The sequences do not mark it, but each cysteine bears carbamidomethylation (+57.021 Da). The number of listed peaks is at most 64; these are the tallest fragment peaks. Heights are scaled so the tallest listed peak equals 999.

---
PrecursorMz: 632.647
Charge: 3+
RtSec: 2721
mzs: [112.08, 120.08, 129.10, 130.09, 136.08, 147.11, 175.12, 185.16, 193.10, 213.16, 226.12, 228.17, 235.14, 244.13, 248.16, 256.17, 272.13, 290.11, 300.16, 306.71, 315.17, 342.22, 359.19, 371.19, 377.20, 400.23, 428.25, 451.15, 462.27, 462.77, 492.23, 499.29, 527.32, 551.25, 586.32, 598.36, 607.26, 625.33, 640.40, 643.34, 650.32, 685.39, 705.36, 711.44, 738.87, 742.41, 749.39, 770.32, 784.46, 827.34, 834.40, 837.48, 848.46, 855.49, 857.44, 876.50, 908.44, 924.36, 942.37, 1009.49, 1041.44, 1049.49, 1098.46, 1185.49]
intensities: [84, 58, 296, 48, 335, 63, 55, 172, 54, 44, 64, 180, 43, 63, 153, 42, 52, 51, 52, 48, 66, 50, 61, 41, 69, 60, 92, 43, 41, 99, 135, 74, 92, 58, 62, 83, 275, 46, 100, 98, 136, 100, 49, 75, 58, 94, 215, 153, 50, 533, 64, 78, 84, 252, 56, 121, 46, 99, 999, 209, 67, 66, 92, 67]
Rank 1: IVKDAIASGVDGYDDETK - very high
Modifications: none; Calculated mass: 1894.9160 Da; Matched intensity: 66%; Bond coverage: 14 of 17; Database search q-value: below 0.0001; Neutral mass: 1894.919 Da; Order not fixed by the main ion series: I1-V2, K3-A5
Ions assigned:
| m/z | ion |
|---|---|
| 129.10 | y1-H2O |
| 130.09 | y1-NH3 |
| 136.08 | imm. Y |
| 147.11 | y1 |
| 185.16 | a2 |
| 213.16 | b2 |
| 228.17 | internal-VK |
| 244.13 | internal-KD |
| 248.16 | y2 |
| 256.17 | internal-AIA |
| 272.13 | internal-GVD |
| 300.16 | internal-DAI |
| 315.17 | internal-KDA |
| 359.19 | y3-H2O |
| 371.19 | internal-DAIA |
| 377.20 | y3 |
| 428.25 | b9++ |
| 451.15 | internal-DGYD |
| 492.23 | y4 |
| 527.32 | b5 |
| 607.26 | y5 |
| 640.40 | b6 |
| 711.44 | b7 |
| 770.32 | y6 |
| 827.34 | y7 |
| 837.48 | b9-H2O |
| 855.49 | b9 |
| 924.36 | y8-H2O |
| 942.37 | y8 |
| 1041.44 | y9 |
| 1098.46 | y10 |
| 1185.49 | y11 |

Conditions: Sample species: Lathyrus oleraceus. Sample details: material: chloroplast membrane fraction; extract: sucrose gradient membrane fraction, in-gel tryptic digest. Proteins were proteolysed with trypsin. Acquisition instrument: Orbitrap Eclipse.